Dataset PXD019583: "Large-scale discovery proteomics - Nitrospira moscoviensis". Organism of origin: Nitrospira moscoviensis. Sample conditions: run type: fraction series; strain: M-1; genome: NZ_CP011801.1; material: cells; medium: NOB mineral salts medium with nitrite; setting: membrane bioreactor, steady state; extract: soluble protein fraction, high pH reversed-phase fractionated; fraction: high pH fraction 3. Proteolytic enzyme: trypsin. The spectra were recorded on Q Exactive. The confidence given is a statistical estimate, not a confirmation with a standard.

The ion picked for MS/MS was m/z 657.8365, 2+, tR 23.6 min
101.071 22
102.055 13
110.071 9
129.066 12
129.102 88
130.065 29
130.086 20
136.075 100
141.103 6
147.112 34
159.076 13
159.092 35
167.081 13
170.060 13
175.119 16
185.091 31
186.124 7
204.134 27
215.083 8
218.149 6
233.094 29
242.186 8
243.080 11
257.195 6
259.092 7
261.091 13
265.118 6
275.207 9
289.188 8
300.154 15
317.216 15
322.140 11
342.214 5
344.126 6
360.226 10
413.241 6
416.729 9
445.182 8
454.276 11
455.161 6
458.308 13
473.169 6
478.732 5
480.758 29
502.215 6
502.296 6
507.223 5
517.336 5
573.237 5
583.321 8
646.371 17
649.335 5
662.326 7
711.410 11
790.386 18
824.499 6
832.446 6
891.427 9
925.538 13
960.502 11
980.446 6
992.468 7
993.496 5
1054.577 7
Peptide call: EMETLKEHLGK, probability 99%
Mods: none | Molecular formula: C56H95N15O19S | Monoisotopic mass: 1313.6649 Da | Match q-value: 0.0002 | Taxon: Nitrospira moscoviensis | Order not fixed by the main ion series: E1-M2
What each peak is:
y1-H2O: 129.10
y1: 147.11
a2: 233.09
y2: 204.13
y1-NH3: 130.09
y3: 317.22
a1: 102.06
b2: 261.09
y8: 925.54
y6: 711.41
b2-H2O: 243.08
y4: 454.28
imm H: 110.07
y5: 583.32
y2-H2O: 186.12
y9: 1054.58
y7: 824.50
b8-H2O: 980.45
b4-H2O: 473.17
precursor-NH3(2+): 649.34